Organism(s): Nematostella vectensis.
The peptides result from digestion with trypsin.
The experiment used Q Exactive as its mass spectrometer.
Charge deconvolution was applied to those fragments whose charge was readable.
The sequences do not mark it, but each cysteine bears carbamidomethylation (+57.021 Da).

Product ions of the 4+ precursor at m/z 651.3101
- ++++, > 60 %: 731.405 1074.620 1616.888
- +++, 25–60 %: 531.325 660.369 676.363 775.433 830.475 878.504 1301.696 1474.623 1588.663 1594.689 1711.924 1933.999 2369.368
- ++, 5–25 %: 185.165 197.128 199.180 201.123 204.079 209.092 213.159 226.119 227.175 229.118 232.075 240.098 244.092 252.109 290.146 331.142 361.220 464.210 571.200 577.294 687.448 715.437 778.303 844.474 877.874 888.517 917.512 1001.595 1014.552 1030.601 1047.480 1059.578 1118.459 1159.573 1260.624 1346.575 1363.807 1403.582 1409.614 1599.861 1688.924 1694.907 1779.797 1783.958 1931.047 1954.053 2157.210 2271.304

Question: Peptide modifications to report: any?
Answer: Yes. Modification entry: deamidation on N12.

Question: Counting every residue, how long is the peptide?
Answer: 25 amino acid residues.

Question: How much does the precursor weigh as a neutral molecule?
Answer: The value is 2601.211 Da, the product of (m/z − 1.00728) and 4.

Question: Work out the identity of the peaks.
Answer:
361.220: y3 +VSR
531.325: y5 +GI
660.369: y6 +E
731.405: y7 +A
830.475: y8 +V
917.512: y9 +S
1014.552: y10 +P
252.109: b2 +NH
778.303: b7
1118.459: b10 +PGW
1346.575: b12 +LN(deam)
1403.582: b13 +G
1474.623: b14 +A
1588.663: b15 +N
877.874: b17-H2O++
226.119: internal APG
244.092: internal N(deam)GA

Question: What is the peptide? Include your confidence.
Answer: NHCGTHAPGWLN(deam)GANPSVAEGIVSR [0.95]

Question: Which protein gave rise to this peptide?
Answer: UMOD/GP2/OIT3-like D8C domain-containing protein (NEMVEDRAFT_v1g242253, A7S1S9), residues 74 to 98.

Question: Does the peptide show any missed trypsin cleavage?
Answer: No missed sites.

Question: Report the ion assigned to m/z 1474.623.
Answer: Assignment for m/z 1474.623: b14, i.e. the first 14 residues (NHCGTHAPGWLNGA), charge 1+.

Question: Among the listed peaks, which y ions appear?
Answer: y3, y5, y6, y7, y8, y9 and y10.